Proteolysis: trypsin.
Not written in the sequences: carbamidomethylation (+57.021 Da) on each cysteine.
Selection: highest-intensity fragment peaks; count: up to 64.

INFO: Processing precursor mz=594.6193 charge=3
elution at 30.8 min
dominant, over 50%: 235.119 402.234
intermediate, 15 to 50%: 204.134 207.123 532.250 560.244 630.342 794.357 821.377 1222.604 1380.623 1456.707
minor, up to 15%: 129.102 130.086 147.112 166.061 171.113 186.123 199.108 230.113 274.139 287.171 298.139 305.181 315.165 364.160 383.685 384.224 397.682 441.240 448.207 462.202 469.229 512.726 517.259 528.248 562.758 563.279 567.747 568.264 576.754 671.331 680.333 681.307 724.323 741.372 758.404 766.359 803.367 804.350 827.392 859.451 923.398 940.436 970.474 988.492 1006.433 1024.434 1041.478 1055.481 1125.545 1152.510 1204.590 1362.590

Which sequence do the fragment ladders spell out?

For precursor m/z 594.6193 and charge 3+: neutral mass 1780.836 Da.

y fragments, read from the C-terminus, starting with one water and one proton (19.018):
y1 147.112: +128.094 = K
y2 204.134: +57.022 = G
y3 305.181: +101.047 = T
y4 402.234: +97.053 = P
y5 517.259: +115.025 = D
y6 630.342: +113.083 = L/I
y7 758.404: +128.062 = Q
y8 859.451: +101.047 = T
y9 988.492: +129.041 = E
y10 1125.545: +137.053 = H
y11 1222.604: +97.059 = P
y13 1456.707: +234.103 = perhaps A + Y, or F + S, or H + P (order unknown)
From: last y ion; to: whole peptide (MH+); difference: 325.14 = an unread stretch

Series: b; read from: N-terminus; start: a proton (1.007):
b 560.244: +559.237 = an unread stretch
b 794.357: +234.113 = perhaps A + Y, or F + S, or H + P (order unknown)
b 923.398: +129.041 = E
b 1024.434: +101.036 = T
b 1152.510: +128.076 = Q
b 1380.623: +228.113 = perhaps D + L/I, or E + V, or M + P (order unknown)

These singly charged ions give only part of the sequence: (325.14 Da)(234.103 Da)PHETQLDPTGK. Mass does not tell L from I, so L stands for either.

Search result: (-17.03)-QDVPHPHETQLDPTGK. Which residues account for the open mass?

(-17.03)-QDV accounts for the 325.14 gap (calc. 325.127).
PH accounts for the 234.103 gap (calc. 234.112).
Total: 1780.838 Da calculated, 1780.836 Da from the precursor.

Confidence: firm, 99%
Peak annotations: 129.102 is y1-H2O, 130.086 is y1-NH3, 147.112 is y1, 171.113 is PT-CO internal, 186.123 is y2-H2O, 199.108 is PT internal, 204.134 is y2, 207.123 is PH-CO internal, 230.113 is TQ internal, 235.119 is PH internal, 287.171 is y3-H2O, 298.139 is a3, 305.181 is y3, 364.160 is PHE internal, 384.224 is y4-H2O, 397.682 is b7^2+, 402.234 is y4, 462.202 is b8^2+, 469.229 is PHPH internal, 512.726 is b9^2+, 517.259 is y5, 532.250 is a5, 560.244 is b5, 563.279 is y10^2+, 567.747 is b10-H2O^2+, 576.754 is b10^2+, 630.342 is y6, 671.331 is y12-H2O^2+, 680.333 is y12^2+, 741.372 is y7-NH3, 758.404 is y7, 766.359 is a7, 794.357 is b7, 827.392 is y15-NH3^2+, 859.451 is y8, 923.398 is b8, 970.474 is y9-H2O, 988.492 is y9, 1006.433 is b9-H2O, 1024.434 is b9, 1125.545 is y10, 1152.510 is b10, 1204.590 is y11-H2O, 1222.604 is y11, 1362.590 is b12-H2O, 1380.623 is b12, 1456.707 is y13